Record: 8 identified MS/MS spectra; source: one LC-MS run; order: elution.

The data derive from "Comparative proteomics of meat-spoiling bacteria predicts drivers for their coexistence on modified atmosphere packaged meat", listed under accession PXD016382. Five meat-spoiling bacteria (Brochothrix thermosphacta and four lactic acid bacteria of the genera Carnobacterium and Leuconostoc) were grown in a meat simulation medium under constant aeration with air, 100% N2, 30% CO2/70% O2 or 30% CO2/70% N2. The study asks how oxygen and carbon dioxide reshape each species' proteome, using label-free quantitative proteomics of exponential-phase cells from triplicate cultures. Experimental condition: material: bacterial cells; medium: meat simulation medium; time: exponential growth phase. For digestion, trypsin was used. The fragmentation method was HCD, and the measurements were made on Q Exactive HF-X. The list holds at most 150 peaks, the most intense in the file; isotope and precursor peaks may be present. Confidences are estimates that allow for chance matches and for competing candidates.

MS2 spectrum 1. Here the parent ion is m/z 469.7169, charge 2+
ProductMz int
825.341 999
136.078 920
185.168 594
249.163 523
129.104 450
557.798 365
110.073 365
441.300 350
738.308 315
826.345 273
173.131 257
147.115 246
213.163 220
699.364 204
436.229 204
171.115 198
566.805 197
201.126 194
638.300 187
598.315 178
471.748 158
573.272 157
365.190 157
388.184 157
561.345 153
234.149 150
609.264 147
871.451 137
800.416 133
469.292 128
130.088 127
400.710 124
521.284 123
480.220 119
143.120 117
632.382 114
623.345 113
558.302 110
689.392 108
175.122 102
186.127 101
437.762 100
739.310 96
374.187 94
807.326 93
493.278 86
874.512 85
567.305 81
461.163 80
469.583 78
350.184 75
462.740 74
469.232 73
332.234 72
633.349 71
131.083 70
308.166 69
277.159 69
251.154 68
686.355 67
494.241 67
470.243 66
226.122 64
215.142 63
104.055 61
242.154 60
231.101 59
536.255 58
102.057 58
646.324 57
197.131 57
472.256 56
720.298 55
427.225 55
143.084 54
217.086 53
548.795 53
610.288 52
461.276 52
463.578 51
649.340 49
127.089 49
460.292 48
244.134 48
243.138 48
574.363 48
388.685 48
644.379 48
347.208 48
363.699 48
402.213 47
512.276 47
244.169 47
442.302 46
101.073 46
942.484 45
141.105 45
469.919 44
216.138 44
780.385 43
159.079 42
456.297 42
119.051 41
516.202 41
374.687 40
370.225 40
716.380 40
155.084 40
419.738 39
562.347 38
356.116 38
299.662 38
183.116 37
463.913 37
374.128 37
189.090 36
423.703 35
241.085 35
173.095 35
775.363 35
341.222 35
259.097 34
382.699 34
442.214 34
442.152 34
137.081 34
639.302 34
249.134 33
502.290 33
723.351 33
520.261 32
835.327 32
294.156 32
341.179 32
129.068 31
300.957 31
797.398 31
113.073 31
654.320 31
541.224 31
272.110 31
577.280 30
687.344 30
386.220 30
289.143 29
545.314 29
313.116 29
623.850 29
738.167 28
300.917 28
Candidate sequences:
1. ISEEDMSK	0.99
PTMs: none; Formula: C37H63N9O17S; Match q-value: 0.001; Order not shown by the fragments: none
Labelled peaks: 825.341 (y7), 129.104 (y1-H2O), 738.308 (y6), 826.345 (y7 iso1), 173.131 (a2), 147.115 (y1), 201.126 (b2), 365.190 (y3), 234.149 (y2), 609.264 (y5), 130.088 (y1-NH3), 480.220 (y4), 739.310 (y6 iso1), 807.326 (y7-H2O), 104.055 (M immonium), 102.057 (E immonium), 720.298 (y6-H2O), 216.138 (y2-H2O), 183.116 (b2-H2O)

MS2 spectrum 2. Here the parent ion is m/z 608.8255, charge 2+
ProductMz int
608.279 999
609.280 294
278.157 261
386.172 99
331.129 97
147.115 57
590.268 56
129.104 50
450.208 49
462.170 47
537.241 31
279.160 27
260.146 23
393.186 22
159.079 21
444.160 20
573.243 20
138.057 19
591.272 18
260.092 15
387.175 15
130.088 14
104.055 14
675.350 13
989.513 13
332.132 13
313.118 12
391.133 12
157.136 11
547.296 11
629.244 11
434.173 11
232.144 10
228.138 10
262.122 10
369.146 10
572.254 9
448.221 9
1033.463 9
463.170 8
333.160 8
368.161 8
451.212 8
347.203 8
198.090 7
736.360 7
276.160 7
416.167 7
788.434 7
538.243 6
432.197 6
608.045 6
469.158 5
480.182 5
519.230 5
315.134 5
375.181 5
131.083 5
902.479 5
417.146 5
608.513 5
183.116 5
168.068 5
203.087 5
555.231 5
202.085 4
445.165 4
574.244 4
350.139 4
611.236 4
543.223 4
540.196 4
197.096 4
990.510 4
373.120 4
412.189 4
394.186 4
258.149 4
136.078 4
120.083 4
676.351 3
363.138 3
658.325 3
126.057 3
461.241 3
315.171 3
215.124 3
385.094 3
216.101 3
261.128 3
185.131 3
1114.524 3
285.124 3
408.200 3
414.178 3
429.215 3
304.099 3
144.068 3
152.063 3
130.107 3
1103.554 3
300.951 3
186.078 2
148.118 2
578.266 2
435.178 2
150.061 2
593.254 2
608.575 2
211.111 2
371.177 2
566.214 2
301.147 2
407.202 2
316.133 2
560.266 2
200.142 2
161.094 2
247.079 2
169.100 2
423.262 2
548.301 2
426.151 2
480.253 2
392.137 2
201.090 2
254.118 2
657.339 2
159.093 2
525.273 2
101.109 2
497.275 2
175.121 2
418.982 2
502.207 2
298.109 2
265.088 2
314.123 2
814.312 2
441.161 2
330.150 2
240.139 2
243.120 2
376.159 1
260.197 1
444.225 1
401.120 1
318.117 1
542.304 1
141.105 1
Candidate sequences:
1. LNSNLQVTDGR	0.90
PTMs: none; Formula: C49H85N17O19; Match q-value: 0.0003; Order not shown by the fragments: T8-D9
Labelled peaks: 675.350 (y6), 989.513 (y9), 547.296 (y5), 232.144 (y2), 228.138 (b2), 448.221 (y4), 788.434 (y7), 902.479 (y8), 990.510 (y9 iso1), 412.189 (b4-NH3), 676.351 (y6 iso1), 658.325 (y6-NH3), 315.171 (b3), 429.215 (b4), 1103.554 (y10), 211.111 (b2-NH3), 200.142 (a2), 548.301 (y5 iso1), 657.339 (y6-H2O), 525.273 (b5-NH3), 175.121 (y1), 542.304 (b5)

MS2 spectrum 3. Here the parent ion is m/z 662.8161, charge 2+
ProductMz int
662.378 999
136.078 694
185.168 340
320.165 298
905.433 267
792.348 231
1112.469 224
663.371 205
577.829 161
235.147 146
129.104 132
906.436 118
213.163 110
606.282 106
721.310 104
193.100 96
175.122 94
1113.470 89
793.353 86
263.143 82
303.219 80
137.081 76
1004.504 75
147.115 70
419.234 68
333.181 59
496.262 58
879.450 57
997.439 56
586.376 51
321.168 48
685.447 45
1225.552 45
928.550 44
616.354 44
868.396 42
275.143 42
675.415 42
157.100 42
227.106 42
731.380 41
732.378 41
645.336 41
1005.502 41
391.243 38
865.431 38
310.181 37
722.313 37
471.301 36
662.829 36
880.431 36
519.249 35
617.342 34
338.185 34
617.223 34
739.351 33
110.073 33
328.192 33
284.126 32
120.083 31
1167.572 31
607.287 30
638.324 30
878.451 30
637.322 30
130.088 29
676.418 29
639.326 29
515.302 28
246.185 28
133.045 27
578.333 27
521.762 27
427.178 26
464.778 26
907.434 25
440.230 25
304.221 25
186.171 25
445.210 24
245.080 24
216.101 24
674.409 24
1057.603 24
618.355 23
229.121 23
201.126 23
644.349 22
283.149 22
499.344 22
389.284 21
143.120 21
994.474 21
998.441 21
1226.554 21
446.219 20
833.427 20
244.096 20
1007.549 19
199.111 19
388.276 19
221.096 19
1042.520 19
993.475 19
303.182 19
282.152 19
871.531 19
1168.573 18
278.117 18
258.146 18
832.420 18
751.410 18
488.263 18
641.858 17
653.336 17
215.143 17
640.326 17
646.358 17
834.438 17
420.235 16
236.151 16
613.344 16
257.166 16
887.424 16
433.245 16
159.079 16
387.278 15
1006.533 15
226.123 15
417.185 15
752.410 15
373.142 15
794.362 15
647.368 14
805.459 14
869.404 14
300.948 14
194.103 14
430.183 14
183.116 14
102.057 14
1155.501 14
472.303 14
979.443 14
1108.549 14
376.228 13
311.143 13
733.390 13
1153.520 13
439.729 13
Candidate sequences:
1. VLDEENEWYK	0.99
PTMs: none; Formula: C60H85N13O21; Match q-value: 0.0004; Order not shown by the fragments: N6-E7
Labelled peaks: 136.078 (Y immonium), 185.168 (a2), 1112.469 (y8), 129.104 (y1-H2O), 213.163 (b2), 1113.470 (y8 iso1), 137.081 (Y immonium iso1), 147.115 (y1), 496.262 (y3), 997.439 (y7), 1225.552 (y9), 868.396 (y6), 310.181 (y2), 739.351 (y5), 328.192 (b3), 130.088 (y1-NH3), 186.171 (a2 iso1), 998.441 (y7 iso1), 1226.554 (y9 iso1), 373.142 (internal EEN), 869.404 (y6 iso1), 102.057 (E immonium)
Probably mixed in: GVYVLADSGEGEK, charge 2, m/z 662.34; its peaks: 157.100 (b2), 320.165 (b3), 333.181 (y3), 419.234 (b4), 519.249 (y5), 606.282 (y6), 721.310 (y7), 792.348 (y8), 905.433 (y9), 1004.504 (y10), 1167.572 (y11)

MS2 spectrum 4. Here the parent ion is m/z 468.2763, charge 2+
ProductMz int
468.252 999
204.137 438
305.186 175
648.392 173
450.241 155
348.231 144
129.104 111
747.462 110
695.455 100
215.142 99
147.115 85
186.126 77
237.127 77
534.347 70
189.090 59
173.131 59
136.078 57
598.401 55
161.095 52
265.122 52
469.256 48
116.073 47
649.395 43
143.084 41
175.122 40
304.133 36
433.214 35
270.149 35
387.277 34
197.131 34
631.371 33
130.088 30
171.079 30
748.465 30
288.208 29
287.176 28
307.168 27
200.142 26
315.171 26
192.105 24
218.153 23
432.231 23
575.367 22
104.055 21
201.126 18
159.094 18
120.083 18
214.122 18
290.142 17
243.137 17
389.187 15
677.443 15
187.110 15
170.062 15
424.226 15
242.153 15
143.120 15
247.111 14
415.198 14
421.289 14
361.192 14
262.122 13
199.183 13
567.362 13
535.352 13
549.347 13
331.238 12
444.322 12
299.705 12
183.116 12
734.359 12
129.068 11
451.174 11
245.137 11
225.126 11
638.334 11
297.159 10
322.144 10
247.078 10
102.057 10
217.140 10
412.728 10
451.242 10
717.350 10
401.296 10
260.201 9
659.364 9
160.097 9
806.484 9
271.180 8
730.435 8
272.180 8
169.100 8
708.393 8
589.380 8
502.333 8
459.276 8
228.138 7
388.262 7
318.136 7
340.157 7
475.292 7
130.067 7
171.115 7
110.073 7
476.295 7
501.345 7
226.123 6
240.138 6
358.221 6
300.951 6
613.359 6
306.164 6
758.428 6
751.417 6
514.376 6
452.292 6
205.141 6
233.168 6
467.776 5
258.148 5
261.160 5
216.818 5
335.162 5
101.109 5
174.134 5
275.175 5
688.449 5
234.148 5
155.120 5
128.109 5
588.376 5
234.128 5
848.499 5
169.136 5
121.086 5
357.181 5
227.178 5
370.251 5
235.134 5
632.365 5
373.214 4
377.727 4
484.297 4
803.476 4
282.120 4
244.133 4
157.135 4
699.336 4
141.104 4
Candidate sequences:
1. STVNFVLR	0.99
PTMs: none; Formula: C42H70N12O12; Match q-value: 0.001; Order not shown by the fragments: S1-T2
Labelled peaks: 648.392 (y5), 747.462 (y6), 534.347 (y4), 189.090 (b2), 161.095 (a2), 649.395 (y5 iso1), 175.122 (y1), 270.149 (b3-H2O), 387.277 (y3), 631.371 (y5-NH3), 171.079 (b2-H2O), 748.465 (y6 iso1), 288.208 (y2), 120.083 (F immonium), 535.352 (y4 iso1), 271.180 (y2-NH3), 730.435 (y6-NH3), 121.086 (F immonium iso1), 370.251 (y3-NH3)

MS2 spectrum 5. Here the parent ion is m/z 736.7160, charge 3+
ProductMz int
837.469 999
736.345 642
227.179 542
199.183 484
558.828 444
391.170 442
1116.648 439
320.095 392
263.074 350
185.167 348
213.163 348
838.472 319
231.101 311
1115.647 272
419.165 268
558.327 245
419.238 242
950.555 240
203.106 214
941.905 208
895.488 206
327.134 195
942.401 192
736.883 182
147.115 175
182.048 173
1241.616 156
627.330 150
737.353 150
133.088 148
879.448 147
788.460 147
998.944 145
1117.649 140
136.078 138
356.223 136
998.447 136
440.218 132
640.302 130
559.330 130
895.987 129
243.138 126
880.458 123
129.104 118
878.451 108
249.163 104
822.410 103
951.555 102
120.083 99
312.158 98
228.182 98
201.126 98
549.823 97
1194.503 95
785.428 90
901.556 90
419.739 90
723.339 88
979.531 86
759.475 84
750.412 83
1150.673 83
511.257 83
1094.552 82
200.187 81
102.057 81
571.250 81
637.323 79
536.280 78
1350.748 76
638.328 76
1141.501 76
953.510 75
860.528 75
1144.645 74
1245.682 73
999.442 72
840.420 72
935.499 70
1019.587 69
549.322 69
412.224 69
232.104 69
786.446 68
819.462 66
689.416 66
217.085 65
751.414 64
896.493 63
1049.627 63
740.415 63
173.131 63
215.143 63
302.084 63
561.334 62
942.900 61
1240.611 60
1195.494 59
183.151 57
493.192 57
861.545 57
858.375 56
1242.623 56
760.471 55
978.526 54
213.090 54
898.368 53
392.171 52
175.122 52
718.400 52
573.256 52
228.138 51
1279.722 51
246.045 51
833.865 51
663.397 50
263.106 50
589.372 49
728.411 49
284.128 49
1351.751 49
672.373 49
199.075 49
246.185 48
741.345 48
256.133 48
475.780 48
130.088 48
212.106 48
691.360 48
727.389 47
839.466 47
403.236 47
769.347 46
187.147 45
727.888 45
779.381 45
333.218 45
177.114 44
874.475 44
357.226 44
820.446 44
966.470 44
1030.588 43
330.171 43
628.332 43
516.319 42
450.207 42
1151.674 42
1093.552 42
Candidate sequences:
1. DM(ox)GVPNDIAETVIPLGANTHK	0.99
PTMs: oxidation on M2; Formula: C94H154N26O33S; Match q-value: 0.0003; Order not shown by the fragments: D1-M2, P5-I8, G16-H20
Labelled peaks: 837.469 (y8), 391.170 (a4), 320.095 (b3), 263.074 (b2), 838.472 (y8 iso1), 419.165 (b4), 419.238 (y8++), 950.555 (y9), 895.488 (y17++), 327.134 (internal PND), 147.115 (y1), 627.330 (y6), 440.218 (internal PNDI), 640.302 (internal PNDIAE), 895.987 (y17++ iso1), 129.104 (y1-H2O), 951.555 (y9 iso1), 312.158 (internal ETV-H2O), 419.739 (y8++ iso1), 1150.673 (y11), 511.257 (internal PNDIA), 102.057 (E immonium), 1350.748 (y13), 1141.501 (b11-H2O), 819.462 (y8-H2O), 896.493 (y17++ iso2), 1049.627 (y10), 740.415 (y7), 302.084 (b3-H2O), 858.375 (b8), 392.171 (a4 iso1), 1279.722 (y12), 1351.751 (y13 iso1), 199.075 (b2-CH4SO), 475.780 (y9++), 130.088 (y1-NH3), 820.446 (y8-NH3), 330.171 (internal ETV), 628.332 (y6 iso1), 1151.674 (y11 iso1)
Probably mixed in: TEFDVELTSAGSSK, charge 2, m/z 735.86; its peaks: 231.101 (b2), 637.323 (y7), 750.412 (y8), 879.448 (y9), 978.526 (y10), 1093.552 (y11)

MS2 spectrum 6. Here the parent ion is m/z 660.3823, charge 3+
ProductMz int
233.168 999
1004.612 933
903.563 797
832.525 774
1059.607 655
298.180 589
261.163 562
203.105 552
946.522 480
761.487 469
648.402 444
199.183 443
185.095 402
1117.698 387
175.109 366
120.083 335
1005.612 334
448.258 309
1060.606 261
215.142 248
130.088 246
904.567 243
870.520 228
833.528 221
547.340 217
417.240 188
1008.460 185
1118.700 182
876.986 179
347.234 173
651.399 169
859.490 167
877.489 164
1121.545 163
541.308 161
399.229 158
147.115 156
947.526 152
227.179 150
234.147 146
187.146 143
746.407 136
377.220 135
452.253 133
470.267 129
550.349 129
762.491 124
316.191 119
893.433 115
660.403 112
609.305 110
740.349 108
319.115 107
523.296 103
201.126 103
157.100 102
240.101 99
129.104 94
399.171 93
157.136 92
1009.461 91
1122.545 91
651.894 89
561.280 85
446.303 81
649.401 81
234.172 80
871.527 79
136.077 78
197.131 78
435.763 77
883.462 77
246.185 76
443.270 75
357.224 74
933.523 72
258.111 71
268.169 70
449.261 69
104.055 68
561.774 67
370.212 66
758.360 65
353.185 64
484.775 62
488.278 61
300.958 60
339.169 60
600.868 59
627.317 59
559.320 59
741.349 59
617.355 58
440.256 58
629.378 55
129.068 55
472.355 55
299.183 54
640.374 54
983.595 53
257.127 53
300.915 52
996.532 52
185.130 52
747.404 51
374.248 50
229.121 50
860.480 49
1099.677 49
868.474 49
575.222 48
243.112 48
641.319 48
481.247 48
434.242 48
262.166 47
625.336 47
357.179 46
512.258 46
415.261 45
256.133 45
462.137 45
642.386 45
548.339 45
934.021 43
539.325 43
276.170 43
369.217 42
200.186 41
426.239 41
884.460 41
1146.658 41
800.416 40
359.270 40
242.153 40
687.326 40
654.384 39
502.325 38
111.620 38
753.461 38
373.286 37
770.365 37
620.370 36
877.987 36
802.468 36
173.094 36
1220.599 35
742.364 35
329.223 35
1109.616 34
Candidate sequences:
1. LLNQLNHYLPWDIIVK	0.90
PTMs: none; Formula: C95H147N23O23; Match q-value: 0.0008; Order not shown by the fragments: N3-H7, P10-D12
Labelled peaks: 199.183 (a2), 130.088 (y1-NH3), 870.520 (y7), 417.240 (b7++), 876.986 (y14++), 877.489 (y14++ iso1), 147.115 (y1), 227.179 (b2), 452.253 (b4-NH3), 129.104 (y1-H2O), 871.527 (y7 iso1), 136.077 (Y immonium), 435.763 (y7++), 246.185 (y2), 933.523 (y15++), 472.355 (y4), 996.532 (b8), 868.474 (y14-NH3++), 934.021 (y15++ iso1), 200.186 (a2 iso1), 359.270 (y3), 654.384 (p-H2O+++), 877.987 (y14++ iso2), 1109.616 (b9)
Probably mixed in: TTLTAAITTVLSK, charge 2, m/z 660.40; its peaks: 203.105 (b2), 234.147 (y2), 316.191 (b3), 347.234 (y3), 446.303 (y4), 488.278 (b5), 559.320 (b6), 648.402 (y6), 761.487 (y7), 832.525 (y8), 903.563 (y9), 1004.612 (y10), 1117.698 (y11)

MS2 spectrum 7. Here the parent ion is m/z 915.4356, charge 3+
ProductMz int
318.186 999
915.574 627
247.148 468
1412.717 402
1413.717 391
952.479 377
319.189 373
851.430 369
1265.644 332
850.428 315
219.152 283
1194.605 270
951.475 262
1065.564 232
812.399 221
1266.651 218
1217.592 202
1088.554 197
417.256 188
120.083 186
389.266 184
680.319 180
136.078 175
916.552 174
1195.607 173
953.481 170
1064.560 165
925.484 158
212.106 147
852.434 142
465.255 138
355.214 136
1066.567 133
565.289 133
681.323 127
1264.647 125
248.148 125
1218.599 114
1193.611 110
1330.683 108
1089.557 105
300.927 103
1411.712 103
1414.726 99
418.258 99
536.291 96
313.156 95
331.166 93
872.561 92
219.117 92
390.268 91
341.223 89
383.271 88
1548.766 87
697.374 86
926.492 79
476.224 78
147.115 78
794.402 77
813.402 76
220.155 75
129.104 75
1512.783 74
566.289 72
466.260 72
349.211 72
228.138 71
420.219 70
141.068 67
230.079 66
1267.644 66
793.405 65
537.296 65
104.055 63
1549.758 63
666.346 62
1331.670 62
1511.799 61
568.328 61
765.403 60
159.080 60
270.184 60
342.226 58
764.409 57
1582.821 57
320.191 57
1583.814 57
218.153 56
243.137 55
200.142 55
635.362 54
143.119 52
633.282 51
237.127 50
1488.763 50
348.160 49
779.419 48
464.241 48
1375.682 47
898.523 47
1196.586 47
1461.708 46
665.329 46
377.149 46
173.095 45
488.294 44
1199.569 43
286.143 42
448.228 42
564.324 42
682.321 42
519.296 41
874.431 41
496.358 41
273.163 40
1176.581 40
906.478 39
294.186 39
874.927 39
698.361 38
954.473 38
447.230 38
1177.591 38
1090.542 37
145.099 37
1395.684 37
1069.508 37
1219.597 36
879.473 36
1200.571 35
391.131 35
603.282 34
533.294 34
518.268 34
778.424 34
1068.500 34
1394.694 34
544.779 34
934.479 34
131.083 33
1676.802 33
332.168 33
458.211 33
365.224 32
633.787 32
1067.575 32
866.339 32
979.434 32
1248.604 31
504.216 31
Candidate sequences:
1. GTATYDGM(ox)ALAQSMIEYIDENVHAK	0.99
PTMs: oxidation on M8; Formula: C117H182N30O42S2; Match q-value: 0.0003; Order not shown by the fragments: G1-T2, A3-T4, Y5-L10, S13-M14, N21-V22
Labelled peaks: 812.399 (y7), 1217.592 (y10), 1088.554 (y9), 136.078 (Y immonium), 925.484 (y8), 212.106 (b3-H2O), 355.214 (y3), 1218.599 (y10 iso1), 1330.683 (y11), 1089.557 (y9 iso1), 313.156 (b4-H2O), 331.166 (b4), 1548.766 (y13), 697.374 (y6), 926.492 (y8 iso1), 476.224 (b5-H2O), 147.115 (y1), 813.402 (y7 iso1), 129.104 (y1-H2O), 141.068 (b2-H2O), 104.055 (M immonium), 1549.758 (y13 iso1), 568.328 (y5), 159.080 (b2), 218.153 (y2), 200.142 (y2-H2O), 874.431 (y15++), 874.927 (y15++ iso1), 1219.597 (y10 iso2), 544.779 (y9++), 131.083 (a2), 1676.802 (y14), 332.168 (b4 iso1), 866.339 (b9-H2O), 979.434 (b10-H2O)

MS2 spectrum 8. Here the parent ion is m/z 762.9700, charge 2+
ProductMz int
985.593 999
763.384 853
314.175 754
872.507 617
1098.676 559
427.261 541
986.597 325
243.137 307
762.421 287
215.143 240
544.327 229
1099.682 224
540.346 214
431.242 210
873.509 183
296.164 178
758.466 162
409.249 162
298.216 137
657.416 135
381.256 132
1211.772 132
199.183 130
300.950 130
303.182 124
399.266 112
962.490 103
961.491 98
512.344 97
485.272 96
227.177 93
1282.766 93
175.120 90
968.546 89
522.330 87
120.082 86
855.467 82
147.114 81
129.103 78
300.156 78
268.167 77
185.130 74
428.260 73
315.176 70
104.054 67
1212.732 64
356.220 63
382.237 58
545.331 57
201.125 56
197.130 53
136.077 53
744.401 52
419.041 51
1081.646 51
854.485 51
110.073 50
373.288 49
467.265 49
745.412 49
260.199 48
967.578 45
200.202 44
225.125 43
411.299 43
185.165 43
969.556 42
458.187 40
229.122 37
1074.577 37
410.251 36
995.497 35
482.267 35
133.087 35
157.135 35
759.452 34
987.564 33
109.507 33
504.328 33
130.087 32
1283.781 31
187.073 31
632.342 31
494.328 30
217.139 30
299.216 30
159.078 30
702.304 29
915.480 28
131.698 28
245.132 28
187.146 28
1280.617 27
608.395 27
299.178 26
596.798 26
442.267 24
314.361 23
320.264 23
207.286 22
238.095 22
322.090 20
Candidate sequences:
1. ELALIINTLLQQR	0.99
PTMs: none; Formula: C68H121N19O20; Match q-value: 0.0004; Order not shown by the fragments: E1-L2
Labelled peaks: 985.593 (y8), 314.175 (b3), 872.507 (y7), 1098.676 (y9), 427.261 (b4), 986.597 (y8 iso1), 243.137 (b2), 215.143 (a2), 544.327 (y4), 1099.682 (y9 iso1), 540.346 (b5), 431.242 (y3), 873.509 (y7 iso1), 296.164 (b3-H2O), 758.466 (y6), 409.249 (b4-H2O), 298.216 (internal LAL), 657.416 (y5), 1211.772 (y10), 199.183 (internal LI-CO), 303.182 (y2), 399.266 (a4), 227.177 (internal LI), 175.120 (y1), 185.130 (internal LA), 428.260 (b4 iso1), 315.176 (b3 iso1), 545.331 (y4 iso1), 1081.646 (y9-NH3), 967.578 (y8-H2O), 225.125 (b2-H2O), 410.251 (b4-H2O iso1), 157.135 (internal LA-CO), 299.216 (internal LAL iso1)